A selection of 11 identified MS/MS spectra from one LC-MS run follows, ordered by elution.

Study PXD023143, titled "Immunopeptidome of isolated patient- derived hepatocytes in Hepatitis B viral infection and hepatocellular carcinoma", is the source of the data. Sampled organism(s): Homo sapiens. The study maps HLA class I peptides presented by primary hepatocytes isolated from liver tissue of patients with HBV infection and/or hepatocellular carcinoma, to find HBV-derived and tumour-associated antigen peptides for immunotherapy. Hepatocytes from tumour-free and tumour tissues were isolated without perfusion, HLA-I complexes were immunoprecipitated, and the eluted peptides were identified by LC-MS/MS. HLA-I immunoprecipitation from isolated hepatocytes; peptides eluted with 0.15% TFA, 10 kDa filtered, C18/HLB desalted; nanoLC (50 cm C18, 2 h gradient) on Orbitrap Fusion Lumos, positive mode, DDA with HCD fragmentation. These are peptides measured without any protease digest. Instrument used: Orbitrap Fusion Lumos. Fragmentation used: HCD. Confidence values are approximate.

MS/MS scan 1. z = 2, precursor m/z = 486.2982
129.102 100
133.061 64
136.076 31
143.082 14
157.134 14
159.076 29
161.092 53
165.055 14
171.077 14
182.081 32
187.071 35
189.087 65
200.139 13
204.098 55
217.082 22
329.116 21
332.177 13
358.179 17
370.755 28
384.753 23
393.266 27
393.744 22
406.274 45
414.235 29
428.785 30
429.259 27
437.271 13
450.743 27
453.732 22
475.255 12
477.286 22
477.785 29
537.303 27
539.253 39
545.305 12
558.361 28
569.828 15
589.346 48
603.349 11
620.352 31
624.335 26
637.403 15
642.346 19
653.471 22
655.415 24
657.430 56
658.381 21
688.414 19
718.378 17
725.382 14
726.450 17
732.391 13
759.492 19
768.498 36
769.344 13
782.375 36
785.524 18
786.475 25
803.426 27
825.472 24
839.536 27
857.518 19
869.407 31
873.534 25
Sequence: DAKVKLIAN
Probability: 0.99
Formula: C43H78N12O13
Precursor error: +0.7 ppm
From protein: Factor VII-activating protease (HABP2, Q14520)
Stretches of unproven order: K5-L6
Marked peaks:
y(1)	133.06
y(2)	204.10
y(5)	558.36
y(6)	657.43
y(7)	785.52
y(7)++	393.27
y(8)++	428.79
b(2)	187.07
b(4)	414.24
b(6)	655.42
b(7)	768.50
b(7)++	384.75
b(8)	839.54
b(6)-H2O	637.40
a(2)	159.08
prec-NH3++	477.79
Likely also present: TSDKPLM[Oxidation]Y, charge 2, m/z 485.73; its peaks: y(1) 182.08, b(2) 189.09, y(2) 329.12, y(4) 539.25, b(6) 642.35, y(6) 782.38, y(7) 869.41

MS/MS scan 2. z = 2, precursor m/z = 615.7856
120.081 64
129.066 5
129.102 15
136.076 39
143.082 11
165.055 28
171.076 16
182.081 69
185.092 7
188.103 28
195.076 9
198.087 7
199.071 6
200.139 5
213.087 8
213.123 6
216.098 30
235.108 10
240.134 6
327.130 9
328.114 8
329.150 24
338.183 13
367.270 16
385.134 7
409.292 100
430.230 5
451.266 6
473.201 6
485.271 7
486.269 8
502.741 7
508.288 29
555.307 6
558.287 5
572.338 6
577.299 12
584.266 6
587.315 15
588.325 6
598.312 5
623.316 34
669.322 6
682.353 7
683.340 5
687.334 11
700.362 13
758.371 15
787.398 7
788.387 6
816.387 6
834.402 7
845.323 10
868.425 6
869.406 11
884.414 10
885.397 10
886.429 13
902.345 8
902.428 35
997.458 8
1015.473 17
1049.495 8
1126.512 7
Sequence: NTEQKVSDFY
Probability: 0.99
Formula: C54H79N13O20
Precursor error: +0.2 ppm
From protein: Myosin light chain kinase, smooth muscle (MYLK, Q15746)
Stretches of unproven order: N1-T2, K5-V6
Marked peaks:
y(1)	182.08
y(2)	329.15
y(6)	758.37
y(7)	886.43
y(8)	1015.47
b(2)	216.10
b(4)	473.20
b(6)	700.36
b(7)	787.40
b(8)	902.43
b(9)	1049.50
y(7)-H2O	868.43
y(7)-NH3	869.41
y(8)-H2O	997.46
b(2)-H2O	198.09
b(2)-NH3	199.07
b(3)-H2O	327.13
b(3)-NH3	328.11
b(5)-NH3	584.27
b(6)-H2O	682.35
b(6)-NH3	683.34
b(8)-H2O	884.41
b(8)-NH3	885.40
a(2)	188.10
int(KVSD)	430.23
int(EQKV)	485.27
immonium F	120.08
immonium Y	136.08

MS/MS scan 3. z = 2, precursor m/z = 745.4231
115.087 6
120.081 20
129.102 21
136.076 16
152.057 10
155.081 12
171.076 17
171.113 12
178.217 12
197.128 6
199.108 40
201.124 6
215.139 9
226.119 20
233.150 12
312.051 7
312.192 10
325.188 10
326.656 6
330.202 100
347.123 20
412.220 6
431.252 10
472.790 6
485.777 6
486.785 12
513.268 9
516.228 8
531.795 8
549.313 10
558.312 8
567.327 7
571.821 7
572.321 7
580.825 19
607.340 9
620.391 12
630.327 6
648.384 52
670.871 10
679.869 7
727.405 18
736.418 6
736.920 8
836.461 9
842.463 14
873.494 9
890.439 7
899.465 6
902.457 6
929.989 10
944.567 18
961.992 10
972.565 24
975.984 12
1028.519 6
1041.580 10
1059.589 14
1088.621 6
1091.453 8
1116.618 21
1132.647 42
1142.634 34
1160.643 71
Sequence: YTRKVPQVSTPTL
Probability: 0.99
Formula: C67H112N18O20
Precursor error: +1.1 ppm
From protein: Albumin (ALB, P02769)
Stretches of unproven order: Y1-K4, P6-Q7
Marked peaks:
y(2)	233.15
y(3)	330.20
y(4)	431.25
y(8)	842.46
b(4)	549.31
b(5)	648.38
b(7)	873.49
b(8)	972.57
b(8)++	486.79
b(9)	1059.59
b(10)	1160.64
b(10)++	580.83
b(12)++	679.87
y(2)-H2O	215.14
y(3)-H2O	312.19
y(7)-H2O	727.41
b(9)-H2O	1041.58
b(10)-H2O	1142.63
b(10)-H2O++	571.82
b(12)-H2O++	670.87
a(5)	620.39
a(8)	944.57
a(10)	1132.65
prec-H2O++	736.42
int(TP-CO)	171.11
int(VP)	197.13
int(TP)	199.11
int(PQ)	226.12
int(VPQ)	325.19
int(PQVS)	412.22
int(PQVST)	513.27
immonium Y	136.08
b(10)-H2O++ 13C	572.32
prec-H2O++ 13C	736.92

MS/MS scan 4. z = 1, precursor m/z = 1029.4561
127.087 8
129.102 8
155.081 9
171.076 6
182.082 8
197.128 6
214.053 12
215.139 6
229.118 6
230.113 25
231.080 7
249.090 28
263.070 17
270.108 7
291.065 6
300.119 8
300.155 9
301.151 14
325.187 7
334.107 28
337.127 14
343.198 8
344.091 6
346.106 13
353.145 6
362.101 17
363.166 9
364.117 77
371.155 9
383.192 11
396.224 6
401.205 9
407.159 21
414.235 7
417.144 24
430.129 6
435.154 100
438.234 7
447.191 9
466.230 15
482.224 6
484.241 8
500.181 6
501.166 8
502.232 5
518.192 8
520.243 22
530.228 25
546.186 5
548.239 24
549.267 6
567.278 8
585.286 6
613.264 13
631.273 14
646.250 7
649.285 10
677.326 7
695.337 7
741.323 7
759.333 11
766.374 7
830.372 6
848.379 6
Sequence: TM[Oxidation]DALTQAY
Probability: 0.99
Formula: C43H68N10O17S
Precursor error: +0.4 ppm
From protein: CUGBP Elav-like family member 2 (CELF2, O95319)
Stretches of unproven order: T1-M2, Q7-A8
Marked peaks:
y(1)	182.08
y(4)	482.22
b(2)	249.09
b(3)	364.12
b(4)	435.15
b(5)	548.24
b(6)	649.29
b(8)	848.38
y(3)-H2O	363.17
b(3)-CH4SO	300.12
b(4)-CH4SO	371.16
b(4)-H2O	417.14
b(5)-CH4SO	484.24
b(5)-H2O	530.23
b(6)-CH4SO	585.29
b(6)-H2O	631.27
b(7)-H2O	759.33
b(8)-H2O	830.37
a(4)	407.16
a(5)	520.24
int(LT-H2O)	197.13
int(LT)	215.14
int(TQ)	230.11
int(M[Oxidation]D)	263.07
int(DAL)	300.16
int(TQA)	301.15
int(LTQ-H2O)	325.19
int(M[Oxidation]DA)	334.11
int(LTQ)	343.20
int(DALT)	401.21
int(ALTQ)	414.24
int(M[Oxidation]DAL)	447.19

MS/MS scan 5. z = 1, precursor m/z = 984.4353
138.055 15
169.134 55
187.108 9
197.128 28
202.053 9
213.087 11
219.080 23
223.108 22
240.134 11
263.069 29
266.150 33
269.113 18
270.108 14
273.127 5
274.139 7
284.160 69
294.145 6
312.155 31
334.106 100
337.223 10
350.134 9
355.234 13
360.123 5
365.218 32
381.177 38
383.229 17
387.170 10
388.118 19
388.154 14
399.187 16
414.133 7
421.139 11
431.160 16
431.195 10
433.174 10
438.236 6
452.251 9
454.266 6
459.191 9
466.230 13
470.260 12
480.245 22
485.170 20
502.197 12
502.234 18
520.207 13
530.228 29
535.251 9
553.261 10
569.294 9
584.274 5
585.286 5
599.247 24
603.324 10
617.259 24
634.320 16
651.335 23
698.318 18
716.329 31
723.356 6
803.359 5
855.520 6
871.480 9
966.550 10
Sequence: AM[Oxidation]DPVSVSY
Probability: 0.99
Formula: C42H65N9O16S
Precursor error: +1.0 ppm
From protein: Krueppel-like factor 3 (KLF3, P57682)
Stretches of unproven order: A1-M2
Marked peaks:
y(2)	269.11
y(6)	651.34
b(2)	219.08
b(3)	334.11
b(4)	431.16
b(5)	530.23
b(6)	617.26
b(7)	716.33
b(8)	803.36
b(3)-CH4SO	270.11
b(5)-CH4SO	466.23
b(6)-CH4SO	553.26
b(6)-H2O	599.25
b(7)-H2O	698.32
a(5)	502.23
int(PVS-H2O)	266.15
int(SVS)	274.14
int(PVS)	284.16
int(DPV)	312.16
int(M[Oxidation]DP)	360.12
int(PVSV)	383.23
int(DPVS)	399.19
int(M[Oxidation]DPV)	459.19
int(PVSVS)	470.26

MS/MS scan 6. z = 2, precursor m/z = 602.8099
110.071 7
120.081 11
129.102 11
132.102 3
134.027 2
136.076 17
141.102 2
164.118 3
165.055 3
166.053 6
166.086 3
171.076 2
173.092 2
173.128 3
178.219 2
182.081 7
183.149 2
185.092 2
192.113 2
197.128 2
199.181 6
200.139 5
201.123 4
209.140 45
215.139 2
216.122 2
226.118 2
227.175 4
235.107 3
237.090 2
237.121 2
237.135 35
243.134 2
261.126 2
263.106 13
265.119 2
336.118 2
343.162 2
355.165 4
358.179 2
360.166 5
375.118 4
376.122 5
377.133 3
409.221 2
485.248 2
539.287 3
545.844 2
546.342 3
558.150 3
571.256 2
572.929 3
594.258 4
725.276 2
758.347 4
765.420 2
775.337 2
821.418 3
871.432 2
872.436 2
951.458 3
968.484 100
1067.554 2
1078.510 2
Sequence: HVPLFSDRSF
Probability: 0.99
Formula: C56H81N15O15
Precursor error: +1.3 ppm
From protein: Phenylalanine-4-hydroxylase (PAH, P00439)
Stretches of unproven order: F5-D7, R8-S9
Marked peaks:
y(1)	166.09
y(3)	409.22
y(6)	758.35
y(7)	871.43
y(8)	968.48
y(9)	1067.55
b(2)	237.14
y(2)-H2O	235.11
y(5)-NH3	594.26
y(8)-NH3	951.46
a(2)	209.14
int(VP)	197.13
immonium H	110.07
immonium F	120.08

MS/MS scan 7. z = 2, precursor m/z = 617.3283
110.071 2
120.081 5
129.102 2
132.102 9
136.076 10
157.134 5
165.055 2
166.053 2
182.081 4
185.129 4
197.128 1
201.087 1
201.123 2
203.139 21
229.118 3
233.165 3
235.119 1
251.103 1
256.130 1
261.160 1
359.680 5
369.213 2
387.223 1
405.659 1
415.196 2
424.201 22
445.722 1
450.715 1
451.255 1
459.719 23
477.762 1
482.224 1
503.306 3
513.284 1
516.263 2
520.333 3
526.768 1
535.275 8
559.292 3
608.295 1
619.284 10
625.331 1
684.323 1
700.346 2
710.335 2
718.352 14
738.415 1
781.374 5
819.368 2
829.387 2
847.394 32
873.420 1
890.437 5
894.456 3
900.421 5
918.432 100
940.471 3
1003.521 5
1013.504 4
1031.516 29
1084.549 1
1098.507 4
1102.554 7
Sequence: HPPSAEVEAIAL
Probability: 0.99
Formula: C55H88N14O18
Precursor error: +1.6 ppm
From protein: Phosphoribosylformylglycinamidine synthase (PFAS, O15067)
Stretches of unproven order: H1-P2, P3-E6
Marked peaks:
y(1)	132.10
y(2)	203.14
b(2)	235.12
b(6)	619.28
b(7)	718.35
b(7)++	359.68
b(8)	847.39
b(8)++	424.20
b(9)	918.43
b(9)++	459.72
b(10)	1031.52
b(10)++	516.26
b(11)	1102.55
y(2)-H2O	185.13
b(7)-H2O	700.35
b(8)-H2O	829.39
b(8)-H2O++	415.20
b(9)-H2O	900.42
b(9)-H2O++	450.72
b(10)-H2O	1013.50
b(11)-H2O	1084.55
a(9)	890.44
a(10)	1003.52
int(AE)	201.09
int(EV-CO)	201.12
int(EV)	229.12
int(PSA)	256.13
int(PPSAE)	482.22
immonium H	110.07

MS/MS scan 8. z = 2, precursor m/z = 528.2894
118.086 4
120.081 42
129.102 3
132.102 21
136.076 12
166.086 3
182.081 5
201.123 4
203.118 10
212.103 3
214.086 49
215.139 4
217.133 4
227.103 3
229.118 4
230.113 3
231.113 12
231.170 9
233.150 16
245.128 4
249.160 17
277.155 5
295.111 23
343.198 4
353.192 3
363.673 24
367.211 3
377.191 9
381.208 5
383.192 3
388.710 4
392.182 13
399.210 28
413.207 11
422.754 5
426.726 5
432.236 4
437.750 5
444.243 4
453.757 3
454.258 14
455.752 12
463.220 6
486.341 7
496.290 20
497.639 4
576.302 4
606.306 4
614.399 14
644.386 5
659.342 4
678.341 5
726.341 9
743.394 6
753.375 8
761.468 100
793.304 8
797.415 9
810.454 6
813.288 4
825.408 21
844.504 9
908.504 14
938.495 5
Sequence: FM[Oxidation]FQRVLV
Probability: 0.99
Formula: C50H78N12O11S
Precursor error: +0.8 ppm
From protein: Annexin A4 (ANXA4, P09525)
Stretches of unproven order: none
Marked peaks:
y(1)	118.09
y(2)	231.17
y(4)	486.34
y(5)	614.40
y(6)	761.47
y(7)	908.50
b(2)	295.11
b(5)	726.34
b(5)++	363.67
b(6)	825.41
b(6)++	413.21
b(7)	938.50
y(7)-CH4SO	844.50
b(2)-CH4SO	231.11
a(6)	797.42
prec-CH4SO++	496.29
int(FQR)	432.24
immonium F	120.08

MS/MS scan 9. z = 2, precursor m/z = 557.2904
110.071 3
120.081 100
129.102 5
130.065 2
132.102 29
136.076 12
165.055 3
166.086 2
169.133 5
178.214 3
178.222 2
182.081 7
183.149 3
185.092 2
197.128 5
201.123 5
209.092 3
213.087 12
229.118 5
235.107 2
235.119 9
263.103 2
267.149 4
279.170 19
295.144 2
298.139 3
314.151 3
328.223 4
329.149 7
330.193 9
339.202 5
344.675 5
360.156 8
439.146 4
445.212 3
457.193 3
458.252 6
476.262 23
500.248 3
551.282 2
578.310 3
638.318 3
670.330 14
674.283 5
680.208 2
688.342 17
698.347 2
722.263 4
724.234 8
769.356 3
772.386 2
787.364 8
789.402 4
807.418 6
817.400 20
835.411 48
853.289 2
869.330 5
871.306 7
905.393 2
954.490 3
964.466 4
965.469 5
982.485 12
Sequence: HPLQPDFFL
Probability: 0.99
Formula: C55H76N12O13
Precursor error: +0.7 ppm
From protein: Hydroxysteroid dehydrogenase-like protein 2 (HSDL2, Q6YN16)
Stretches of unproven order: H1-P2, L3-Q4, P5-D6
Marked peaks:
y(1)	132.10
y(2)	279.17
y(5)	638.32
b(2)	235.12
b(4)	476.26
b(6)	688.34
b(6)++	344.68
b(7)	835.41
b(8)	982.49
b(3)-H2O	330.19
b(4)-H2O	458.25
b(6)-H2O	670.33
b(7)-H2O	817.40
b(8)-H2O	964.47
a(7)	807.42
a(8)	954.49
int(PD-CO)	185.09
int(PD)	213.09
int(DF-CO)	235.11
int(DF)	263.10
int(FF-CO)	267.15
int(FF)	295.14
int(PLQ)	339.20
int(PDF)	360.16
int(PLQPD)	551.28
int(PLQPDF)	698.35
immonium H	110.07
immonium F	120.08
b(8)-H2O 13C	965.47

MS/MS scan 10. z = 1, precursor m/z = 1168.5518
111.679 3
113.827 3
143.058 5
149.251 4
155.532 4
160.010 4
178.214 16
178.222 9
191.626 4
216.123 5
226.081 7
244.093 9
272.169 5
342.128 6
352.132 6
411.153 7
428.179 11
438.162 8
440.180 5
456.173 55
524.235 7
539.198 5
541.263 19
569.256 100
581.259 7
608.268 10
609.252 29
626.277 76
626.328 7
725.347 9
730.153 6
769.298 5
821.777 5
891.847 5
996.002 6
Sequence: [Gln->pyro-Glu]-QTENLGVVYY
Probability: 0.99
Formula: C54H77N11O18
Precursor error: -0.2 ppm
From protein: DnaJ homolog subfamily B member 14 (DNAJB14, Q8TBM8)
Stretches of unproven order: Q1-E3, V8-Y10
Marked peaks:
b(3)	342.13
b(4)	456.17
b(5)	569.26
b(6)	626.28
b(7)	725.35
b(6)-H2O	608.27
b(6)-NH3	609.25
a(4)	428.18
a(5)	541.26
int(EN-H2O)	226.08
int(EN)	244.09

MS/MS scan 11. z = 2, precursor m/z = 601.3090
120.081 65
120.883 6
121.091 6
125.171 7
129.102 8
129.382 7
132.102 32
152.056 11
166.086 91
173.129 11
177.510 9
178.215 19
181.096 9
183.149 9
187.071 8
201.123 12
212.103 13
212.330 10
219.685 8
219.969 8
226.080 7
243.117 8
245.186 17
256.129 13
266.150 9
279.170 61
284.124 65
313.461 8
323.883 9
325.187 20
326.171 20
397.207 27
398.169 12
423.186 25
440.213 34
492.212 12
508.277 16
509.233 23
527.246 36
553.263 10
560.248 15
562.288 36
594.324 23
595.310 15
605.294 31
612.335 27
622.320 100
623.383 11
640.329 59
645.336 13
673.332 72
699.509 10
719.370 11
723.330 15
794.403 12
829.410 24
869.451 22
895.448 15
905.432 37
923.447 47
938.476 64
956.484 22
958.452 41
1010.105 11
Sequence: NPIDSLPGELF
Probability: 0.99
Formula: C55H84N12O18
Precursor error: +0.7 ppm
From protein: S-adenosylmethionine sensor upstream of mTORC1 (SAMTOR, Q1RMZ1)
Stretches of unproven order: N1-P2, P7-G8
Marked peaks:
y(1)	166.09
y(2)	279.17
y(5)	562.29
b(2)	212.10
b(3)	325.19
b(4)	440.21
b(5)	527.25
b(6)	640.33
b(8)	794.40
b(9)	923.45
b(4)-NH3	423.19
b(5)-H2O	509.23
b(6)-H2O	622.32
b(7)-H2O	719.37
b(9)-H2O	905.43
a(6)	612.34
a(9)	895.45
int(SL-CO)	173.13
int(GE)	187.07
int(SL)	201.12
int(PGE)	284.12
int(PID)	326.17
int(LPGE)	397.21
immonium F	120.08